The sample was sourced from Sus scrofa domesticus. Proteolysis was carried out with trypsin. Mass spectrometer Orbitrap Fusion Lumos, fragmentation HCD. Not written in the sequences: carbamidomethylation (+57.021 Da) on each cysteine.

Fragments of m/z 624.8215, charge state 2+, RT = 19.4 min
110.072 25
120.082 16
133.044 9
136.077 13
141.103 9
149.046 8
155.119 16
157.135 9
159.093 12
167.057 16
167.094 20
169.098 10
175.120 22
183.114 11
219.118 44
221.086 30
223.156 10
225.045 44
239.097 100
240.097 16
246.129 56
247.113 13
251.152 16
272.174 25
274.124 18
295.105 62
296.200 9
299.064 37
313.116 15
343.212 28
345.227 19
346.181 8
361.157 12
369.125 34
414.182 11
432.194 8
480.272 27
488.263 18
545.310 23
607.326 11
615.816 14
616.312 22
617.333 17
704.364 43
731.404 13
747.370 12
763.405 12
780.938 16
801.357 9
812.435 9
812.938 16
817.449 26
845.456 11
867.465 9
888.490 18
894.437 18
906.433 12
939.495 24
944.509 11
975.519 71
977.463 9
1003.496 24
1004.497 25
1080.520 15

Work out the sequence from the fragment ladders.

Precursor: m/z 624.8215; charge: 2+; neutral mass: 1247.628 Da.

y series | from C-terminus | start H2O + H+ (19.018):
y1 175.120: +156.102 = R
y2 272.174: +97.054 = P
y3 343.212: +71.038 = A
y4 480.272: +137.060 = H
y5 617.333: +137.061 = H
y6 704.364: +87.031 = S
y7 817.449: +113.085 = L/I
y8 888.490: +71.041 = A
y9 975.519: +87.029 = S
Beyond the last y ion, up to the whole peptide (MH+): 273.12 = perhaps C(+57.02) + L/I, or S + W (order unknown)

b series, reading in from the N-terminus, initial value a proton (1.007):
b2 274.124: +273.117 = perhaps C(+57.02) + L/I, or S + W (order unknown)
b3 361.157: +87.033 = S
b4 432.194: +71.037 = A
b 906.433: +474.239 = a gap, left open
b 977.463: +71.030 = A
Whole peptide (MH+, less water) minus the last b ion: 253.16 = perhaps P + R (order unknown)

Result: <gap 273.117>SALSHHAPR, incomplete where a mass is shown. Leu and Ile weigh the same, so both are written L.

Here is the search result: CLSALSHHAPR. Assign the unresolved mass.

C(cam)L weighs 273.115, for the gap of 273.117.
Its calculated mass is 1247.619 Da, and the precursor gives 1247.628.

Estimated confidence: 99%
Fragment annotation: 110.07 imm. H; 133.04 a1; 175.12 y1; 246.13 a2; 272.17 y2; 274.12 b2; 343.21 y3; 361.16 b3; 414.18 b4-H2O; 432.19 b4; 480.27 y4; 488.26 y9(2+); 615.82 prec-H2O(2+); 616.31 prec-NH3(2+); 617.33 y5; 704.36 y6; 817.45 y7; 888.49 y8; 906.43 b8; 975.52 y9; 977.46 b9